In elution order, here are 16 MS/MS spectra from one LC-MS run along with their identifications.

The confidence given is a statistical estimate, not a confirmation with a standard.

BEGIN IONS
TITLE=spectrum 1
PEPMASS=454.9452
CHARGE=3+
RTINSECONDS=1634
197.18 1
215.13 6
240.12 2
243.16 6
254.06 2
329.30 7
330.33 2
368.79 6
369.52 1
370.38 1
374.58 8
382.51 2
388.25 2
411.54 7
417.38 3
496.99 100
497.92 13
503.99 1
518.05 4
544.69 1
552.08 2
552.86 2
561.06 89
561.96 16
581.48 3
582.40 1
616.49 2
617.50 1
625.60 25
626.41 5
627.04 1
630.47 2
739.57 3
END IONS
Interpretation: LEKPRPSILPGR (90%)
What each peak is:
* 329.30 = y3
* 739.57 = y7
* 496.99 = y9++
* 561.06 = y10++
* 374.58 = y10+++
* 625.60 = y11++
* 417.38 = y11+++
* 243.16 = b2
* 518.05 = b9++
* 552.08 = y10-H2O++
* 616.49 = y11-H2O++

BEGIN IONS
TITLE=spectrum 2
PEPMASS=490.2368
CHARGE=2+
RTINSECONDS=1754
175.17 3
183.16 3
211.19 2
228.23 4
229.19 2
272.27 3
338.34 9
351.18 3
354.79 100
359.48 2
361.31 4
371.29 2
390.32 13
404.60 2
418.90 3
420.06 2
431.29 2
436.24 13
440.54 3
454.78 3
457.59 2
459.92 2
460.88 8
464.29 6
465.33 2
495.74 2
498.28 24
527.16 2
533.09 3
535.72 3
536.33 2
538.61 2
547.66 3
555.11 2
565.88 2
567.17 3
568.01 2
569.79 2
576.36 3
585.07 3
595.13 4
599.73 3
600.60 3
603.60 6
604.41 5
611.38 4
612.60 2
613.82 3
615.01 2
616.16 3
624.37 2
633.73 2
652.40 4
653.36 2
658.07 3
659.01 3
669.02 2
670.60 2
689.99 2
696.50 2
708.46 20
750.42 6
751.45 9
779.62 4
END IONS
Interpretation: EAAPIC[+57.0215]YR (99%)
What each peak is:
* 175.17 = y1
* 338.34 = y2
* 498.28 = y3
* 611.38 = y4
* 708.46 = y5
* 354.79 = y5++
* 390.32 = y6++
* 272.27 = b3
* 183.16 = b2-H2O
* 351.18 = b4-H2O
* 464.29 = b5-H2O
* 624.37 = b6-H2O
* 465.33 = b5-H2O M+1

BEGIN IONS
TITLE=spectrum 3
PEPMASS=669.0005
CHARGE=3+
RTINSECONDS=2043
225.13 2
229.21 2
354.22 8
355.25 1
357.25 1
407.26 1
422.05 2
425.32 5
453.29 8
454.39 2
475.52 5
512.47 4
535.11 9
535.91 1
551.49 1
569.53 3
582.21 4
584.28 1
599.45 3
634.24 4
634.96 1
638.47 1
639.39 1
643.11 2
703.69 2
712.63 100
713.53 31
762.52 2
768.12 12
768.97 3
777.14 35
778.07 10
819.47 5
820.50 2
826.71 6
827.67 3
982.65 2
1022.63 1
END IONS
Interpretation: [-17.0265]-QLEVEPEEPEGEKQKPR (90%)
What each peak is:
* 535.11 = y9++
* 599.45 = y10++
* 712.63 = y12++
* 475.52 = y12+++
* 777.14 = y13++
* 826.71 = y14++
* 354.22 = b3
* 453.29 = b4
* 768.12 = y13-H2O++
* 425.32 = a4
* 355.25 = b3 M+1
* 454.39 = b4 M+1

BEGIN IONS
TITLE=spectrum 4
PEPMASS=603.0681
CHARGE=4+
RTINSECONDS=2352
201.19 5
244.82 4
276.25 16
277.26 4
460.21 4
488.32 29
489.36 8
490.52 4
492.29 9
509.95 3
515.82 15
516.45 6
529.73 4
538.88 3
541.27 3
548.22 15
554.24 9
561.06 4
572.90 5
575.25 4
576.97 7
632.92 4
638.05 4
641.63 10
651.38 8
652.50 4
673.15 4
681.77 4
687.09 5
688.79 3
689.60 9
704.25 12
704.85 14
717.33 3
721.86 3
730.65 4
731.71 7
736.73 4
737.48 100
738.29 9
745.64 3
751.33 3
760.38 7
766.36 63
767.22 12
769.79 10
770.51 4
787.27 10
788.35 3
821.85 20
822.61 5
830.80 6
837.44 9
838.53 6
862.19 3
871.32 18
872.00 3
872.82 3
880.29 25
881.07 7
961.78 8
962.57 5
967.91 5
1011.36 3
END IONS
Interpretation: ISVSRPPVTSTHNPVSVYPDTR (99%)
What each peak is:
* 276.25 = y2
* 488.32 = y4
* 651.38 = y5
* 837.44 = y7
* 704.25 = y19+++
* 766.36 = y21+++
* 201.19 = b2
* 880.29 = b17++
* 641.63 = b18+++
* 554.24 = b16+++ or b11-H2O++
* 737.48 = b7 or b14++
* 787.27 = b15++ or y14++
* 489.36 = y4 M+1
* 652.50 = y5 M+1
* 838.53 = y7 M+1

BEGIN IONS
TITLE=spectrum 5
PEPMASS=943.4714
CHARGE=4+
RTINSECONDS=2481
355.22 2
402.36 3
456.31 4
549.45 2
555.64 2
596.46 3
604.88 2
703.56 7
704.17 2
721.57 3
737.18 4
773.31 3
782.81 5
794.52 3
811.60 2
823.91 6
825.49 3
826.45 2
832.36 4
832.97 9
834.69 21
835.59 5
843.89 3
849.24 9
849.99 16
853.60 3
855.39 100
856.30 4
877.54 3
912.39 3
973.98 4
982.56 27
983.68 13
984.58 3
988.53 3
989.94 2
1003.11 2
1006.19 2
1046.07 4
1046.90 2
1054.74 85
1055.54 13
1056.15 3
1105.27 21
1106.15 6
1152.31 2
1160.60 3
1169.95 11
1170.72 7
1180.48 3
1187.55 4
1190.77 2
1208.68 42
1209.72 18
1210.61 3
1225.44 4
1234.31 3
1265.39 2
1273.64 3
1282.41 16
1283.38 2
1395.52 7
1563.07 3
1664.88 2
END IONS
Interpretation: LVSRPNWEPEPQETPNTQPESGQEKTPIAQPASK (90%)
What each peak is:
* 402.36 = y4
* 811.60 = y8
* 912.39 = y9
* 721.57 = y14++
* 834.69 = y16++
* 1054.74 = y20++
* 703.56 = y20+++
* 1105.27 = y21++
* 1282.41 = y24++
* 855.39 = y24+++
* 1395.52 = y26++
* 456.31 = b4
* 853.60 = b7
* 982.56 = b8
* 1208.68 = b10
* 604.88 = b10++
* 988.53 = b17++
* 794.52 = y8-NH3
* 849.24 = y24-H2O+++
* 1169.95 = y22++ or y11
* 983.68 = b8 M+1
* 1209.72 = b10 M+1

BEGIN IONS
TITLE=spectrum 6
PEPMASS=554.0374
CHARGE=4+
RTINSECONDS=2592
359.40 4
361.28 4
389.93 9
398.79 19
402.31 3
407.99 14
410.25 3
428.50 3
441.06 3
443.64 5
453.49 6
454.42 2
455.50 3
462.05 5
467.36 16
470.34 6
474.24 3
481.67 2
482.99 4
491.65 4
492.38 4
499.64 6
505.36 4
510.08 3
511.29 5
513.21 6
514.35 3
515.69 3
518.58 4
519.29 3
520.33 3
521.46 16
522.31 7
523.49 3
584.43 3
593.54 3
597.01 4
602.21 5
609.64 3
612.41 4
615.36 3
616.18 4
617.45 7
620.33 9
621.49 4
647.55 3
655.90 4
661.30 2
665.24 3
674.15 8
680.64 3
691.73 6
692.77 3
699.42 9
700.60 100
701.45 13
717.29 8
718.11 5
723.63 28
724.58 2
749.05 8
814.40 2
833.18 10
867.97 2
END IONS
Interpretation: TLHTPPM[+15.9949]NLAHVAPPASTWR (99%)
What each peak is:
* 620.33 = y5
* 717.29 = y6
* 814.40 = y7
* 407.99 = y7++
* 700.60 = b13++
* 467.36 = b13+++
* 833.18 = b16++
* 699.42 = y6-H2O
* 621.49 = y5 M+1

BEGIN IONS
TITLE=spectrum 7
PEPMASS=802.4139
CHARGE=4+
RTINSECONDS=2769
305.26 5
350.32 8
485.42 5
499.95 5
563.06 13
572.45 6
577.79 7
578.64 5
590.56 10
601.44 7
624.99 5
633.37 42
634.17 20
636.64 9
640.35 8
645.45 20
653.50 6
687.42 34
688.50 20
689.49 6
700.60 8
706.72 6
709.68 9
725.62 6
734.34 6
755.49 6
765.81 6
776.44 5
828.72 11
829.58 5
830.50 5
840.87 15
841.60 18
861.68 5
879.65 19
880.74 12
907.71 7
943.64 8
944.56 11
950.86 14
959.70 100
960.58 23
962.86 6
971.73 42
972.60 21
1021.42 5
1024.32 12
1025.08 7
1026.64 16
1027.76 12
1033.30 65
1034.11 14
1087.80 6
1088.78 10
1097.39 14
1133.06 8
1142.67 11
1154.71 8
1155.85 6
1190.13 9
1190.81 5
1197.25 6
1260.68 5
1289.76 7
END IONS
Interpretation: SQKGSLVQWQFPSKPNEPPQQQPVSEQK (90%)
What each peak is:
* 590.56 = y5
* 687.42 = y6
* 943.64 = y8
* 633.37 = y11++
* 959.70 = y17++
* 1033.30 = y18++
* 1097.39 = y19++
* 1190.13 = y20++
* 601.44 = b6
* 700.60 = b7
* 828.72 = b8
* 1142.67 = b10
* 1289.76 = b11
* 645.45 = b11++
* 971.73 = b17++
* 1260.68 = b22++
* 840.87 = b22+++ or b15-H2O++
* 829.58 = b8 M+1

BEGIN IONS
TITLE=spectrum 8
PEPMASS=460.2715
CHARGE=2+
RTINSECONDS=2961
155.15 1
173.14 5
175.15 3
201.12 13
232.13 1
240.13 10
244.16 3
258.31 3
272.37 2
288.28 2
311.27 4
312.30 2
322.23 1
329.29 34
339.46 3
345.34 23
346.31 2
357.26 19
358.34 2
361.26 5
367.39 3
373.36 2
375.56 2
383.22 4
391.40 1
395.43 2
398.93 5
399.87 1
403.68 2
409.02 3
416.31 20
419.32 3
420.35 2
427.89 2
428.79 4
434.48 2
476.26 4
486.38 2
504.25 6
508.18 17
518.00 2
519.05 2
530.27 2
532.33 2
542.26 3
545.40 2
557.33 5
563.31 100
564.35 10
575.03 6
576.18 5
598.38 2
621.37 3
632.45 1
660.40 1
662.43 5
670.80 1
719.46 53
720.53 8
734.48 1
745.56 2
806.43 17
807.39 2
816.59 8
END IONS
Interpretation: LSGVFAGIR (99%)
What each peak is:
* 175.15 = y1
* 345.34 = y3
* 416.31 = y4
* 563.31 = y5
* 662.43 = y6
* 719.46 = y7
* 806.43 = y8
* 201.12 = b2
* 357.26 = b4
* 504.25 = b5
* 745.56 = b8
* 240.13 = b3-H2O
* 486.38 = b5-H2O
* 557.33 = b6-H2O
* 173.14 = a2
* 476.26 = a5
* 358.34 = b4 M+1
* 564.35 = y5 M+1
* 720.53 = y7 M+1
* 807.39 = y8 M+1

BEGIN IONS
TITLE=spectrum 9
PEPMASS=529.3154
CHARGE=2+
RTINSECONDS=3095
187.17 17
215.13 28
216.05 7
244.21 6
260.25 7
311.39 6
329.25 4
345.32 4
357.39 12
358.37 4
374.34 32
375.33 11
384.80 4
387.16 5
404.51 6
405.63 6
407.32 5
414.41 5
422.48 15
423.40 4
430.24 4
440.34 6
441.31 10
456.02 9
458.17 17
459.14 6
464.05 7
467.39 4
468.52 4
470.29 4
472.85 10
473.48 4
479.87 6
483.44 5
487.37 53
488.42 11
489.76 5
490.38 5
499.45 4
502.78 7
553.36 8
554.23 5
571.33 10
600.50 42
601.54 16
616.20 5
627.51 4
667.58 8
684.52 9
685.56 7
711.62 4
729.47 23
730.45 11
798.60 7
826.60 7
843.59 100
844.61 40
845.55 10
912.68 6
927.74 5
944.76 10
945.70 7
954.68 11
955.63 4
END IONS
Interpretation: LTNELLNLK (99%)
What each peak is:
* 260.25 = y2
* 374.34 = y3
* 487.37 = y4
* 244.21 = y4++
* 600.50 = y5
* 729.47 = y6
* 843.59 = y7
* 422.48 = y7++
* 944.76 = y8
* 472.85 = y8++
* 215.13 = b2
* 329.25 = b3
* 458.17 = b4
* 571.33 = b5
* 684.52 = b6
* 798.60 = b7
* 470.29 = y4-NH3
* 826.60 = y7-NH3
* 440.34 = b4-H2O
* 441.31 = b4-NH3
* 553.36 = b5-H2O
* 187.17 = a2
* 430.24 = a4
* 375.33 = y3 M+1
* 459.14 = b4 M+1
* 488.42 = y4 M+1
* 601.54 = y5 M+1
* 730.45 = y6 M+1
* 844.61 = y7 M+1
* 945.70 = y8 M+1

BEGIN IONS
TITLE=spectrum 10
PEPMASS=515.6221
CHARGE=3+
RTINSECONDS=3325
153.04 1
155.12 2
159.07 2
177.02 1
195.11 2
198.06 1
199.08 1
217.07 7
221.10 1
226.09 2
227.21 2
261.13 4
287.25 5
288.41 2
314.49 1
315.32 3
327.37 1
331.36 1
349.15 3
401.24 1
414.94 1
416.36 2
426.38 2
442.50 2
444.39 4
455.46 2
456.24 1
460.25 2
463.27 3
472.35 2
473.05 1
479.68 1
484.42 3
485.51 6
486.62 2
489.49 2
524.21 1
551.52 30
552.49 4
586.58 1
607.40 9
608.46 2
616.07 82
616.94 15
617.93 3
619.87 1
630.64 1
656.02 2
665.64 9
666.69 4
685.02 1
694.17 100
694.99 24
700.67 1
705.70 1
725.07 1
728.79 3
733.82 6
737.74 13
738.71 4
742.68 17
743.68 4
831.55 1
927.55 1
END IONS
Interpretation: ASGVEGTDVVKLLEK (99%)
What each peak is:
* 349.15 = y9+++
* 551.52 = y10++
* 616.07 = y11++
* 665.64 = y12++
* 694.17 = y13++
* 737.74 = y14++
* 444.39 = b5
* 484.42 = y4-H2O
* 287.25 = a4

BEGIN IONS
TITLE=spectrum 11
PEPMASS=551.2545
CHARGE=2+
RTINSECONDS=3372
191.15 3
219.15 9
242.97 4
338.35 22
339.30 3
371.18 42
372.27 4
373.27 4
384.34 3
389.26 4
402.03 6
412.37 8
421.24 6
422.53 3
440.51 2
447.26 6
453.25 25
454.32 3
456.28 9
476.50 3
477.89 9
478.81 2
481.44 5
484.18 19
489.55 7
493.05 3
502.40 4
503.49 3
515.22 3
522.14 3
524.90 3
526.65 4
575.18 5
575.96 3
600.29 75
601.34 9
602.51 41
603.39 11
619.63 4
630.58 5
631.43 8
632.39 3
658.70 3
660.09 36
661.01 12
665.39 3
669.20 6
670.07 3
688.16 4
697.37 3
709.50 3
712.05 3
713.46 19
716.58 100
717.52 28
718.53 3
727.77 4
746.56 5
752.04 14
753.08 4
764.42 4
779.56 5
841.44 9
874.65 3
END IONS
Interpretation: EMQIFDYR (99%)
What each peak is:
* 338.35 = y2
* 453.25 = y3
* 600.29 = y4
* 713.46 = y5
* 841.44 = y6
* 389.26 = b3
* 502.40 = b4
* 764.42 = b6
* 477.89 = y7-H2O++
* 371.18 = b3-H2O
* 484.18 = b4-H2O
* 631.43 = b5-H2O
* 454.32 = y3 M+1
* 601.34 = y4 M+1

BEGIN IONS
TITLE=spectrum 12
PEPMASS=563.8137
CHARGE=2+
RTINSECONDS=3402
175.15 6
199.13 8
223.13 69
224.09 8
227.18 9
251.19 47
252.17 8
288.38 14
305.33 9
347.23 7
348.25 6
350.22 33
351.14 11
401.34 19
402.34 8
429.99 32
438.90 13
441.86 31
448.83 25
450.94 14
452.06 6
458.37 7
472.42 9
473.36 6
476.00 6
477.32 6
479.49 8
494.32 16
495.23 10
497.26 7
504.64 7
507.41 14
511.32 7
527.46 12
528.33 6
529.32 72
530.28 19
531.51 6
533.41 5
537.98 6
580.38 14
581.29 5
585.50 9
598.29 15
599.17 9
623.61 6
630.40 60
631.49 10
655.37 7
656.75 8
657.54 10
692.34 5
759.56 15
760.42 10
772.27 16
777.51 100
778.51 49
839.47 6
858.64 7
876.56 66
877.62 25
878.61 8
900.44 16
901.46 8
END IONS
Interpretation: SYVFTGAIIR (99%)
What each peak is:
* 175.15 = y1
* 288.38 = y2
* 401.34 = y3
* 472.42 = y4
* 529.32 = y5
* 630.40 = y6
* 777.51 = y7
* 876.56 = y8
* 438.90 = y8++
* 251.19 = b2
* 350.22 = b3
* 497.26 = b4
* 598.29 = b5
* 655.37 = b6
* 839.47 = b8
* 858.64 = y8-H2O
* 580.38 = b5-H2O
* 223.13 = a2
* 351.14 = b3 M+1
* 530.28 = y5 M+1
* 581.29 = b5-H2O M+1
* 631.49 = y6 M+1
* 778.51 = y7 M+1
* 877.62 = y8 M+1

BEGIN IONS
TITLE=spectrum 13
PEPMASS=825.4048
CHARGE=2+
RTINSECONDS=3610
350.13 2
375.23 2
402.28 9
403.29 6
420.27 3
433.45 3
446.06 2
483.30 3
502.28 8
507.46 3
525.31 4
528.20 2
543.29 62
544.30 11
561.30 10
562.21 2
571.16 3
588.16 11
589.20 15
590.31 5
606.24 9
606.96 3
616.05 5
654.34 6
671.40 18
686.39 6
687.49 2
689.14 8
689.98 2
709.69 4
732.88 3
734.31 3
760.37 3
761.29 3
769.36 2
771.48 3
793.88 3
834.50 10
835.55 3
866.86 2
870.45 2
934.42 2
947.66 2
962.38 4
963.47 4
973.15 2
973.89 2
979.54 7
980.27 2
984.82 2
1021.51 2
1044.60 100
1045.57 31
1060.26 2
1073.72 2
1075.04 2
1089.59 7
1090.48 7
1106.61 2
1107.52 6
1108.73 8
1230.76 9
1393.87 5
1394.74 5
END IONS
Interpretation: QQYWPLYQPPSSR (99%)
What each peak is:
* 543.29 = y5
* 671.40 = y6
* 834.50 = y7
* 947.66 = y8
* 1044.60 = y9
* 1230.76 = y10
* 616.05 = y10++
* 1393.87 = y11
* 420.27 = b3
* 606.24 = b4
* 979.54 = b7
* 1107.52 = b8
* 525.31 = y5-H2O
* 654.34 = y6-NH3
* 402.28 = b3-H2O
* 588.16 = b4-H2O
* 589.20 = b4-NH3
* 686.39 = b5-NH3
* 1089.59 = b8-H2O
* 544.30 = y5 M+1
* 590.31 = b4-NH3 M+1
* 687.49 = b5-NH3 M+1
* 835.55 = y7 M+1
* 1045.57 = y9 M+1

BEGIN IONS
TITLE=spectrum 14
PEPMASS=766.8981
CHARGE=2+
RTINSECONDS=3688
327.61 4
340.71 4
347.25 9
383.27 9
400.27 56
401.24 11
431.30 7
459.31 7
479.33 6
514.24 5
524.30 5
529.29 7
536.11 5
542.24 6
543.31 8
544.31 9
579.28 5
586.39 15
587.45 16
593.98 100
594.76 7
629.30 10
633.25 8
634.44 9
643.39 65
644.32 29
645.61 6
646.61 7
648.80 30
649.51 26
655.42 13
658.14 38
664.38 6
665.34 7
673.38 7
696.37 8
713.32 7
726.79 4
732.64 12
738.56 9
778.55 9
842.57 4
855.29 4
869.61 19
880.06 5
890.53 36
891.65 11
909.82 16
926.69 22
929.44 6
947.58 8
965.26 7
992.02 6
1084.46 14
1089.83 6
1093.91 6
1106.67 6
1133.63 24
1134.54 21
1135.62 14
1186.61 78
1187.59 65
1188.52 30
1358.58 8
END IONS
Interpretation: AFQPYGLLGGEPGAR (99%)
What each peak is:
* 400.27 = y4
* 529.29 = y5
* 586.39 = y6
* 643.39 = y7
* 869.61 = y9
* 926.69 = y10
* 1186.61 = y12
* 593.98 = y12++
* 658.14 = y13++
* 347.25 = b3
* 664.38 = b6
* 890.53 = b8
* 947.58 = b9
* 1133.63 = b11
* 383.27 = y4-NH3
* 579.28 = a5
* 401.24 = y4 M+1
* 644.32 = y7 M+1
* 891.65 = b8 M+1
* 1134.54 = b11 M+1
* 1187.59 = y12 M+1

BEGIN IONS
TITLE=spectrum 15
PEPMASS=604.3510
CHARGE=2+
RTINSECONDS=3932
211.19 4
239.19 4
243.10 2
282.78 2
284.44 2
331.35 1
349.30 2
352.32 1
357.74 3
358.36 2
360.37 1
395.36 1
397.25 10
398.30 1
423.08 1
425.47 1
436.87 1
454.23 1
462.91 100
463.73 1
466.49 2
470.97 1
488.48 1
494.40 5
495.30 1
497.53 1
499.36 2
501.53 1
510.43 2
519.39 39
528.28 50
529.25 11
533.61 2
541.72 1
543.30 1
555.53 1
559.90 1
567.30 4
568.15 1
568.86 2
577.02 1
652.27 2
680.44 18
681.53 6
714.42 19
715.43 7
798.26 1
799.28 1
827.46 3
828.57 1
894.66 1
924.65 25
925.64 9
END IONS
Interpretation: VALPLWPAQGR (99%)
What each peak is:
* 528.28 = y5
* 714.42 = y6
* 357.74 = y6++
* 827.46 = y7
* 924.65 = y8
* 462.91 = y8++
* 519.39 = y9++
* 494.40 = b5
* 680.44 = b6
* 466.49 = a5
* 495.30 = b5 M+1
* 529.25 = y5 M+1
* 681.53 = b6 M+1
* 715.43 = y6 M+1
* 828.57 = y7 M+1
* 925.64 = y8 M+1

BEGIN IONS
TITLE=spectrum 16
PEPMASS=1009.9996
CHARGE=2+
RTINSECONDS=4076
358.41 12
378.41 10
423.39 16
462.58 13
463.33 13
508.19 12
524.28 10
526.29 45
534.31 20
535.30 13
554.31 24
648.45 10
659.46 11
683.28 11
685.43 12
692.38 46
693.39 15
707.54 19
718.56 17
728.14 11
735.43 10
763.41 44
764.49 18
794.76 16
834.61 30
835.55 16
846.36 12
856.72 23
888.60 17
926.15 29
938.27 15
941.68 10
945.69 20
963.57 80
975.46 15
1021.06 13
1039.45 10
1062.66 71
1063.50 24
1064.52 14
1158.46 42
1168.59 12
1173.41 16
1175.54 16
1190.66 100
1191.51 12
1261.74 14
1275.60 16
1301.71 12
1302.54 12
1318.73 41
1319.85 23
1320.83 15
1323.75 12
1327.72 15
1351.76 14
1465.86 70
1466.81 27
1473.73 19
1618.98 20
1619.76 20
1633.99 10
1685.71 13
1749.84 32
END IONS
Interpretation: [-17.0265]-QGKGSLFQQVEAAYQEPR (99%)
What each peak is:
* 692.38 = y5
* 763.41 = y6
* 834.61 = y7
* 963.57 = y8
* 1062.66 = y9
* 1190.66 = y10
* 1318.73 = y11
* 1465.86 = y12
* 926.15 = y16++
* 554.31 = b6
* 1327.72 = b13
* 1618.98 = b15
* 1301.71 = y11-NH3
* 423.39 = b5-H2O
* 683.28 = b7-H2O
* 1168.59 = b11-NH3
* 1473.73 = b14-NH3
* 526.29 = a6
* 693.39 = y5 M+1
* 764.49 = y6 M+1
* 835.55 = y7 M+1
* 1063.50 = y9 M+1
* 1191.51 = y10 M+1
* 1319.85 = y11 M+1
* 1466.81 = y12 M+1

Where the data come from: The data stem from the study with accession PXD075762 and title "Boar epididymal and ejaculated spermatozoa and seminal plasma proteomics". The sample analysed here came from Sus scrofa domesticus. Experimental condition: strain: Pietrain; material: ejaculated spermatozoa; health: mature fertile; fraction: gel band 3; extract: SDS extraction, SDS-PAGE in-gel tryptic digest. Proteins were proteolysed with trypsin. MS instrument: LTQ Orbitrap Velos | fragmentation: CID. The fragment scans are low resolution (about ±0.5 m/z).